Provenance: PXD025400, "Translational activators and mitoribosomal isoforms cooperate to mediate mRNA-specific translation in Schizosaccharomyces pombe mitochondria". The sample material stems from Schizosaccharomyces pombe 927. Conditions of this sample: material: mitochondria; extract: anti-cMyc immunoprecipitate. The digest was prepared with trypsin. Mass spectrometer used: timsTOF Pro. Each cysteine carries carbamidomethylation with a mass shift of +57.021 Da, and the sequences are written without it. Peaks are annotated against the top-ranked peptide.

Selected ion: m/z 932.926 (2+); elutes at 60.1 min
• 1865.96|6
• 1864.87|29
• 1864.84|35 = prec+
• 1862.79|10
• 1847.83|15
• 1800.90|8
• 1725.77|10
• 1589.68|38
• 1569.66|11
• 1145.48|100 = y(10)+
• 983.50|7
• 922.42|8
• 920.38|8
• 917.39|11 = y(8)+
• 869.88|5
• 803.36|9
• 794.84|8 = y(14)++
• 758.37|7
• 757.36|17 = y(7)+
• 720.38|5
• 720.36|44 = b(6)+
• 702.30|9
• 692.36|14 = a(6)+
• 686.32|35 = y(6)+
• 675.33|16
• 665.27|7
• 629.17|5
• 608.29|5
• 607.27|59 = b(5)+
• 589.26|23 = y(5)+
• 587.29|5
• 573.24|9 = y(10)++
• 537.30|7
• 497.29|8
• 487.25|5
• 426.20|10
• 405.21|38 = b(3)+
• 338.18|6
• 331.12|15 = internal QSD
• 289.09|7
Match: YIQSDIPMCAPNQGDR - 99%
PTMs: only the fixed ones
Elemental formula: C77H121N23O27S2
Calculated monoisotopic mass: 1863.8244 Da
Explained intensity: 61%
Backbone bonds with an ion: 8 of 15
From protein: Uncharacterized membrane protein P31B10.04 (SPCP31B10.04, Q9USH0)
Measured neutral mass: 1863.837 Da
Order taken from the database: Y1-I2, S4-D5, P7-M8, N12-R16